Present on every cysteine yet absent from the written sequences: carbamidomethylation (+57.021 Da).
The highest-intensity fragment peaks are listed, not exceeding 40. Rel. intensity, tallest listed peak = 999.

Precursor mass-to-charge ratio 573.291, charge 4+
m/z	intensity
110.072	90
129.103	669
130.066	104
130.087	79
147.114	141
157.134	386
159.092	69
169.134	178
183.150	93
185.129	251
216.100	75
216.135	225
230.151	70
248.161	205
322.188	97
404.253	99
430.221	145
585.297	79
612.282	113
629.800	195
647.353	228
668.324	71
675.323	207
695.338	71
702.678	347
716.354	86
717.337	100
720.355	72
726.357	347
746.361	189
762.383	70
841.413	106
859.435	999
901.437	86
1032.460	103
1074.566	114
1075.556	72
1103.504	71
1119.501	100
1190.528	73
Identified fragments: y1 +K (147.11); y2 +T (248.16); y4 +GV (404.25); y6 +GW (647.35); y7 +D (762.38); y8 +P (859.44); y8 2+ (430.22); y10 +SK (1074.57); b13 2+ (716.35); y1-H2O (129.10); y1-NH3 (130.09); y2-H2O (230.15); internal ASG (216.10); internal PDGWGV (612.28); imm(W) (159.09)
Leading candidate: [+42.0106]-IASGRPYNPSMSKPDGWGVTK
Probability: 0.90
Mods: acetylation on the N-terminus
Calculated mass: 2289.1212 Da
Stretches of unproven order: I1-M11, S12-K13, G16-W17, G18-V19

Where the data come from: In terms of species, the sample is from Homo sapiens. The digesting enzyme was trypsin. How were the ions fragmented? By HCD.